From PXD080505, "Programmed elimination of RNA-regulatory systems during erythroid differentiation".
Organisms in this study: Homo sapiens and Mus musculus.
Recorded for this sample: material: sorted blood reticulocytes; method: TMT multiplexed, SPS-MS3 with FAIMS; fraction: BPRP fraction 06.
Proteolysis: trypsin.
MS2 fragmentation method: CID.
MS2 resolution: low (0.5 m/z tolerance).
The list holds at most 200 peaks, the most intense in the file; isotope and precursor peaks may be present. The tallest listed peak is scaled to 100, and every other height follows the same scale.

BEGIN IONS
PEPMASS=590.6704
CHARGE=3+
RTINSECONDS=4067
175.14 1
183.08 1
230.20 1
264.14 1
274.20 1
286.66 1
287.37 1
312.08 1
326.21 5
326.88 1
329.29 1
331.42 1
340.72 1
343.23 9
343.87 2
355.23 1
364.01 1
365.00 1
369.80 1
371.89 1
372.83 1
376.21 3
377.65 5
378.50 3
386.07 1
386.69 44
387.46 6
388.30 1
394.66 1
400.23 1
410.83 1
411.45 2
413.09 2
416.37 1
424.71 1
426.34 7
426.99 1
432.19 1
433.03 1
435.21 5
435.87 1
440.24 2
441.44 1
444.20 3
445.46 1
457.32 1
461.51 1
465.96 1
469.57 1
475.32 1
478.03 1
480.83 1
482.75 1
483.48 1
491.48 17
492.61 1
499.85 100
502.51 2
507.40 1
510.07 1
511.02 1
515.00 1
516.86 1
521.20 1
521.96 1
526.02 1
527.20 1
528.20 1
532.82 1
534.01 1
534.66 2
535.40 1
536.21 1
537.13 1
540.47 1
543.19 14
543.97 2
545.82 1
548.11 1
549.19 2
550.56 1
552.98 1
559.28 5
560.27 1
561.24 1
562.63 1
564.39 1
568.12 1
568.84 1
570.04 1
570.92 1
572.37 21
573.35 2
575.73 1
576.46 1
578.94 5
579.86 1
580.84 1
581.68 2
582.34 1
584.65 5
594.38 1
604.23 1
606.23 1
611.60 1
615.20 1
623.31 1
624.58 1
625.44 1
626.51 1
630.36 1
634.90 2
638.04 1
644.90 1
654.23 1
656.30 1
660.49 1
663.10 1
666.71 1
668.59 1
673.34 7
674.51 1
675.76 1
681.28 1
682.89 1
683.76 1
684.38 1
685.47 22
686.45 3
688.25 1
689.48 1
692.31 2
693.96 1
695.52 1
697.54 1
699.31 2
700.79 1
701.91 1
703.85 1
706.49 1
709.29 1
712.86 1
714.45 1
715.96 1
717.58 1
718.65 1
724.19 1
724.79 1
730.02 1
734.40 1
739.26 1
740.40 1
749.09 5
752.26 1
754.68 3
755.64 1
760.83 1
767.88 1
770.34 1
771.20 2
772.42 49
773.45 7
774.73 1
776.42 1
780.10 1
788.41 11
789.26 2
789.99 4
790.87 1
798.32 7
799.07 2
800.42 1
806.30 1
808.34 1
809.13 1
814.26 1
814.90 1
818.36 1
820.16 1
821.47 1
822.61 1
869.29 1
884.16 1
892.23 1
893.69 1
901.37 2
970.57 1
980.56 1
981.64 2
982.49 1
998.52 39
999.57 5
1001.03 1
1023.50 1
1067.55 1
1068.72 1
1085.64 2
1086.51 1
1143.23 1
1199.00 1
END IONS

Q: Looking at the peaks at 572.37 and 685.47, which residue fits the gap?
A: Peak-to-peak difference 113.10; matches leucine or isoleucine (L/I), residue mass 113.08.

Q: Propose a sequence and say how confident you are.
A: [+229.1629]-TLQISPLDNGDLVR
Confidence in the match: very strong
Other contenders: none

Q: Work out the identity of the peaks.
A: 343.23 [b4^2], 426.34 [b2-H2O], 444.20 [b2], 491.48 [y9-NH3^2 or b7^2], 499.85 [y9^2], 543.19 [y10^2], 559.28 [y5], 560.27 [y5 13C], 572.37 [b3], 573.35 [b3 13C], 634.90 [b10^2], 673.34 [y6], 674.51 [y6 13C], 685.47 [b4], 686.45 [b4 13C], 692.31 [b11^2], 749.09 [b12^2], 772.42 [b5], 773.45 [b5 13C], 788.41 [y7], 789.26 [y7 13C], 901.37 [y8], 998.52 [y9], 999.57 [y9 13C], 1085.64 [y10], 1086.51 [y10 13C]

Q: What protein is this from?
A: Tyrosine-protein phosphatase non-receptor type 6 (Ptpn6, P29351, Mus musculus), residues 394 to 407.

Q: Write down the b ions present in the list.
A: b2, b3, b4, b5, b10, b11 and b12.